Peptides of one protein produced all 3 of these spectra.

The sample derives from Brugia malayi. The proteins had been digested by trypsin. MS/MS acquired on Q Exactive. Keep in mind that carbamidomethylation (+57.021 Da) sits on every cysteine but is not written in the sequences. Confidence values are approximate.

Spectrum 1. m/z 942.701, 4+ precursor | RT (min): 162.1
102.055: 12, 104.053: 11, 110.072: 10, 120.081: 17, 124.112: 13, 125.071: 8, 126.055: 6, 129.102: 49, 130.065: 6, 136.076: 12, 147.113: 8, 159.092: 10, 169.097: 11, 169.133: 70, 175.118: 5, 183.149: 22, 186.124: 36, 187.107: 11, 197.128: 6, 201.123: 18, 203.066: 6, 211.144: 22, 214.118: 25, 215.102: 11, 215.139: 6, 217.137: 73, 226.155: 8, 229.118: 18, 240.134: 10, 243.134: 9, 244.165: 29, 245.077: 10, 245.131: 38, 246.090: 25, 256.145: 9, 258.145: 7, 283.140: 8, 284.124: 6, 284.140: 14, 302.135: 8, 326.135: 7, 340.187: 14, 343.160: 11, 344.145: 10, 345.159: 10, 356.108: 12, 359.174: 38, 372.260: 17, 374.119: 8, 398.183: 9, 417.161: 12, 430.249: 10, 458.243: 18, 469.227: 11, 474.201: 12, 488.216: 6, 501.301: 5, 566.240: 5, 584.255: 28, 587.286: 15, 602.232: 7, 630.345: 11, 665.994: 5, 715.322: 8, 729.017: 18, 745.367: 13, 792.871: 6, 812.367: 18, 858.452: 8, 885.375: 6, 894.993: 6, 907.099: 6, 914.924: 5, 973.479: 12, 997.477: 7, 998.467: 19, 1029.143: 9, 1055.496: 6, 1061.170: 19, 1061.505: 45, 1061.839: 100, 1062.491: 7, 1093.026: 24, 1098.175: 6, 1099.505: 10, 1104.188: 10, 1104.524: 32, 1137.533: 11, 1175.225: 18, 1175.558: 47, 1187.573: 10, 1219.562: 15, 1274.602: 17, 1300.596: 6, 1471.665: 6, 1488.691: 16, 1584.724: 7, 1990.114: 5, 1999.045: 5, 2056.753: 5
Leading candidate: IMNVEPWNGKDGELPLEEDIDVSDVDLDEEKPK
Confidence: 99%
Next best: n/a
Marked peaks: y28³⁺+2i at 1061.839, a2 at 217.137, y1-H2O at 129.102, b31³⁺ at 1175.558, y28³⁺+i at 1061.505, b3 at 359.174, b2 at 245.131, y29³⁺+i at 1104.524, y2 at 244.165, internal PLEED at 584.255, y19²⁺ at 1093.026, y28³⁺ at 1061.170, b4 at 458.243, y19³⁺ at 729.017, y31³⁺ at 1175.225, y3 at 372.260, y11 at 1274.602, y13 at 1488.691, b5 at 587.286, internal ELP at 340.187, y6 at 745.367, Imm-E at 102.055, y8 at 973.479, internal EED-H2O at 356.108, internal MNVE at 474.201, internal DVSD at 417.161, internal PLEE at 469.227, y5 at 630.345, Imm-M at 104.053, internal NVE at 343.160, Imm-W at 159.092, y29³⁺ at 1104.188, internal DID at 344.145, internal MNV at 345.159, a4 at 430.249, y10 at 1187.573, internal PWN at 398.183, internal DVS at 302.135, y2-H2O at 226.155, y7 at 858.452, y1 at 147.113, internal EED at 374.119, internal DVS-H2O at 284.124, y13-NH3 at 1471.665, y4 at 501.301, y16-NH3²⁺ at 914.924

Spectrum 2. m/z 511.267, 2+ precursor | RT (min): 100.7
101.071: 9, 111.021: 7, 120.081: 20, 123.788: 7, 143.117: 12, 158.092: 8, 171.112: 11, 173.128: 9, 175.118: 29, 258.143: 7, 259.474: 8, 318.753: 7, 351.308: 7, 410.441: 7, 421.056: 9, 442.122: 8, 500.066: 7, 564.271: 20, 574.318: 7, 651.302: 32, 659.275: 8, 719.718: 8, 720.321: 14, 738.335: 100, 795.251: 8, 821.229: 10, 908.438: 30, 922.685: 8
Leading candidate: LGISSSSQSR
Confidence: 99%
Next best: n/a
Marked peaks: y7 at 738.335, y6 at 651.302, y9 at 908.438, y1 at 175.118, y5 at 564.271, y7-H2O at 720.321, a2 at 143.117, b2 at 171.112, Imm-Q at 101.071, y1-NH3 at 158.092, internal GIS at 258.143

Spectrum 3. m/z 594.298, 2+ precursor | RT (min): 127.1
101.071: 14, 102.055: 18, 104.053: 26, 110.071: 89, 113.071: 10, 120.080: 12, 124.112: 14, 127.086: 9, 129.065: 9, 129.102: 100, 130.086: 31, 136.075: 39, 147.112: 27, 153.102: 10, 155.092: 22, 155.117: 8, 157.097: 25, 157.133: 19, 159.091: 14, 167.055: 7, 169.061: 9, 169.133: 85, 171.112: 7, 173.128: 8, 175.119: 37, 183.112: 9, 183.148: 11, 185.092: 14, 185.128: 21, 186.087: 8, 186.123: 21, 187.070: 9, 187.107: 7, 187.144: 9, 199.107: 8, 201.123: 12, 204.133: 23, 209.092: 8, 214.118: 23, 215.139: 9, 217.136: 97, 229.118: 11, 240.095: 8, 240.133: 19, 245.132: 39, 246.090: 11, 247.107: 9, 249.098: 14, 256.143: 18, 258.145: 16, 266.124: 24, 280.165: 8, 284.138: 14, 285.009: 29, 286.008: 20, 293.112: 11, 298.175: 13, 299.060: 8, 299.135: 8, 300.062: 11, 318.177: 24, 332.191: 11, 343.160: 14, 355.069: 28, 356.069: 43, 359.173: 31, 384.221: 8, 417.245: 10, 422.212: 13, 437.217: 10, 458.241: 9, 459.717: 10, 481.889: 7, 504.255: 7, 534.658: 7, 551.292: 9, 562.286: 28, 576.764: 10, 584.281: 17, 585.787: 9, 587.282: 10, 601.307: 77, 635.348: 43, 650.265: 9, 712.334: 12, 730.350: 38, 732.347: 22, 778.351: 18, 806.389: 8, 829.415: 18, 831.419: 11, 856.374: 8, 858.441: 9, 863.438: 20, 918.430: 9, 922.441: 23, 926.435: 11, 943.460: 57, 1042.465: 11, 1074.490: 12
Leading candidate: IMNVEPWNGK
Confidence: 99%
Next best: n/a
Marked peaks: y1-H2O at 129.102, a2 at 217.136, y5 at 601.307, y8 at 943.460, b2 at 245.132, y6 at 730.350, y1-NH3 at 130.086, b3 at 359.173, y1 at 147.112, Imm-M at 104.053, y3 at 318.177, y2 at 204.133, y2-H2O at 186.123, Imm-E at 102.055, y7 at 829.415, y5-NH3 at 584.281, internal NVE at 343.160, Imm-W at 159.091, y9 at 1074.490, y6-H2O at 712.334, y8-NH3 at 926.435, b5 at 587.282, b4 at 458.241, p-NH3²⁺ at 585.787, y2-NH3 at 187.107, y4 at 504.255

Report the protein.
Protein disulfide-isomerase A6 homolog (bma-pdi-6, A0A0H5S7C9).

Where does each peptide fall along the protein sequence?
LGISSSSQSR (135-144), IMNVEPWNGK (399-408), IMNVEPWNGKDGELPLEEDIDVSDVDLDEEKPK (399-431).

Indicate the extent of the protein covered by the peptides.
The peptides cover 43 of the 435 residues, i.e. 10%.